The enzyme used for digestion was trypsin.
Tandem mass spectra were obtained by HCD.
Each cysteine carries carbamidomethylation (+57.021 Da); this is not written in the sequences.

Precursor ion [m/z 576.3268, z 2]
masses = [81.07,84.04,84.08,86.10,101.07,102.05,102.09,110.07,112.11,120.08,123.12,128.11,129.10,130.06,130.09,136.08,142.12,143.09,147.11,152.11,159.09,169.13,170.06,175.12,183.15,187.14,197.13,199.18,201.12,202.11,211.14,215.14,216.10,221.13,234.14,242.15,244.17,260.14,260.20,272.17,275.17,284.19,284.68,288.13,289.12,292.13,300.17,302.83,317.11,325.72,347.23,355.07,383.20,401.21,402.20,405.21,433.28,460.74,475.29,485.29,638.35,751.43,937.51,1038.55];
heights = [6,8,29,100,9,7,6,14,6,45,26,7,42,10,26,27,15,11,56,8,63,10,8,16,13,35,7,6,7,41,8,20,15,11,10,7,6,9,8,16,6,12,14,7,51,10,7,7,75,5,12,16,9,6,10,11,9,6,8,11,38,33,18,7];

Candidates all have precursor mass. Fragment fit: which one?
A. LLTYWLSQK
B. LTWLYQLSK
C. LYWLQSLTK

Answer: B

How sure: 0.99
Assigned peaks: 84.04 [Q-NH3 immonium] | 84.08 [K-NH3 immonium] | 86.10 [L/I immonium] | 101.07 [Q immonium] | 129.10 [y1-H2O] | 130.09 [y1-NH3] | 136.08 [Y immonium] | 147.11 [y1] | 159.09 [W immonium] | 187.14 [a2] | 197.13 [b2-H2O] | 201.12 [int. LS] | 215.14 [b2] | 234.14 [y2] | 242.15 [int. QL] | 260.14 [int. TW-CO] | 272.17 [int. WL-CO] | 288.13 [int. TW] | 292.13 [int. YQ] | 300.17 [int. WL] | 347.23 [y3] | 383.20 [b3-H2O] | 401.21 [b3] | 405.21 [int. LYQ] | 460.74 [y7-NH3²⁺] | 475.29 [y4] | 638.35 [y5] | 751.43 [y6] | 937.51 [y7] | 1038.55 [y8]